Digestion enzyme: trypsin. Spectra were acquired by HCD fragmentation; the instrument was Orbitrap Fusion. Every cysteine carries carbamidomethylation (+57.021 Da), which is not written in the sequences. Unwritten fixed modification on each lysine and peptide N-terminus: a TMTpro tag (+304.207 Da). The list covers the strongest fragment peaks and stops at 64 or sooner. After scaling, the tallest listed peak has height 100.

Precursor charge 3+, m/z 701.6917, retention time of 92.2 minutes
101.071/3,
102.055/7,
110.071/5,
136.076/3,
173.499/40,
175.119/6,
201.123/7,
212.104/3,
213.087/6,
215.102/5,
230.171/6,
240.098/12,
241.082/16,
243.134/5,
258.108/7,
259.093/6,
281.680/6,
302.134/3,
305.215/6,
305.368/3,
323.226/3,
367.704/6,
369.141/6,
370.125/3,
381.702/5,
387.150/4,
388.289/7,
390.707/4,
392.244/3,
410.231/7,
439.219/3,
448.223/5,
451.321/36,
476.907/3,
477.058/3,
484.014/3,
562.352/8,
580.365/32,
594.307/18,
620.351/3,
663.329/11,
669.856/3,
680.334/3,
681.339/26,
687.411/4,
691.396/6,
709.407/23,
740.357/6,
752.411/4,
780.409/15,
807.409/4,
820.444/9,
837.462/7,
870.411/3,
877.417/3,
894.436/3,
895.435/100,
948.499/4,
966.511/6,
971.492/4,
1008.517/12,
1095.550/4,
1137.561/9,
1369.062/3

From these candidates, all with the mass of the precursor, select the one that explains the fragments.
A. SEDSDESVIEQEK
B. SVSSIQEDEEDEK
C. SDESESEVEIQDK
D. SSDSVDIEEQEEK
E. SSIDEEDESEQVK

Final answer: D, SSDSVDIEEQEEK. Per candidate, the matched b and y ions number 4 for A, 3 for B, 2 for C, 13 for D and 2 for E.

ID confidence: 99%
Ions assigned: {"imm(Q)": 101.07, "imm(E)": 102.06, "int VD": 215.10, "int EQ-H2O": 240.10, "int EE-H2O": 241.08, "int IE": 243.13, "int EQ": 258.11, "int EE": 259.09, "y2-H2O^2": 281.68, "int DSV": 302.13, "cleaved tag": 305.22, "int EEQ-H2O": 369.14, "int EEQ": 387.15, "b1": 392.24, "y4-H2O^2": 410.23, "y1": 451.32, "y2-H2O": 562.35, "y2": 580.37, "b3": 594.31, "b4-H2O": 663.33, "b4": 681.34, "y3-H2O": 691.40, "y3": 709.41, "a5": 752.41, "b5": 780.41, "y4-NH3": 820.44, "y4": 837.46, "b6-H2O": 877.42, "b6": 895.44, "y5-H2O": 948.50, "y5": 966.51, "b7": 1008.52, "y6": 1095.55, "b8": 1137.56}